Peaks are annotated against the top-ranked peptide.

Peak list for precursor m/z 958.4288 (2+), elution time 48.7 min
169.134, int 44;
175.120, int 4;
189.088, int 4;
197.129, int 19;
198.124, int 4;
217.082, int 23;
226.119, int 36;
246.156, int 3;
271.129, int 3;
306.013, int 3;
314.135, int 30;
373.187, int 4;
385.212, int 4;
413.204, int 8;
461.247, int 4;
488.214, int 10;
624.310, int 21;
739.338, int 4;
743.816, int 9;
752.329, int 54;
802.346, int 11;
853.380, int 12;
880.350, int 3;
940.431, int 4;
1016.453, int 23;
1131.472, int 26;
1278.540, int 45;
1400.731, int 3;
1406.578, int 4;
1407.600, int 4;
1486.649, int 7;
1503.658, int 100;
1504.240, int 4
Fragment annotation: [(169.134, "internal-PV-CO"), (175.120, "y1"), (189.088, "a2"), (197.129, "internal-PV"), (198.124, "internal-PQ-CO"), (217.082, "b2"), (226.119, "internal-PQ"), (246.156, "y2"), (314.135, "b3"), (373.187, "internal-PQF"), (413.204, "b4"), (461.247, "y4"), (488.214, "internal-PQFD"), (624.310, "y5"), (739.338, "y6"), (743.816, "y12-NH3(2+)"), (752.329, "y12(2+)"), (853.380, "y7"), (1016.453, "y8"), (1131.472, "y9"), (1278.540, "y10"), (1503.658, "y12")]
Rank 1: SEPVPQFDYNDYSQAR
Reliability: 99%
Chemical formula: C84H118N22O30; Error: +2.4 ppm; Share of listed intensity explained: 91%; Observed mass: 1914.843 Da; Residues whose order the peaks leave open: S1-E2, P5-Q6, S13-Q14

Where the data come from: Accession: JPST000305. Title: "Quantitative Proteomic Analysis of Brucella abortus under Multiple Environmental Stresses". Sampled organism(s): Brucella abortus. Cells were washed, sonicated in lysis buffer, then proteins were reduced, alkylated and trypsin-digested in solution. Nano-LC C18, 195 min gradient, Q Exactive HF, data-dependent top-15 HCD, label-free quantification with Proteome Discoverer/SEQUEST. Recorded for this sample: strain: 104-M; material: cells. The proteins underwent trypsin digestion.